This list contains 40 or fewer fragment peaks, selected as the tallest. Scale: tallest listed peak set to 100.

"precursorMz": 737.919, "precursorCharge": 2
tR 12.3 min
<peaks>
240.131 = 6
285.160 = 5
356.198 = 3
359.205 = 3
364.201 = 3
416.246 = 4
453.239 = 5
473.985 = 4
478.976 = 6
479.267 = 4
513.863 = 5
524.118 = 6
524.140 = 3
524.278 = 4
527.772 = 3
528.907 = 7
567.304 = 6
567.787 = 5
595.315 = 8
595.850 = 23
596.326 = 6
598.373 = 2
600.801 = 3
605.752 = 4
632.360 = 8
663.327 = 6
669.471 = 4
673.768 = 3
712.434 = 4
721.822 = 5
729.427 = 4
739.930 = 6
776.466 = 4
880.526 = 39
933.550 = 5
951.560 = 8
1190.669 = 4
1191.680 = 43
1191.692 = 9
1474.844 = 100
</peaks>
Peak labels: 880.526 -> y9; 595.850 -> y13++; 951.560 -> y10; 595.315 -> b8; 240.131 -> int. AAP; 285.160 -> b4; 933.550 -> y10-H2O; 453.239 -> b6; 524.278 -> b7; 712.434 -> y7; 416.246 -> y4; 1190.669 -> y13; 364.201 -> b5-H2O
Possible identities:
* AAAAPAAAPAPAKPATK: 85%
Mods: none
Theoretical neutral mass: 1473.8304 Da
Bond coverage: 6 of 16
Protein: Stalk-specific protein X (stpX, A0A0H3C927)
Protein positions: 184-200
Peptide ends: one end was not made by the enzyme
Order not shown by the fragments: P5-A6, P9-A10, P11-K13, P14-K17

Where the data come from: Sampled organism(s): Caulobacter vibrioides NA1000. Conditions of this sample: strain: NA1000; medium: PYE. Protease used: trypsin. For these measurements the instrument was timsTOF Pro.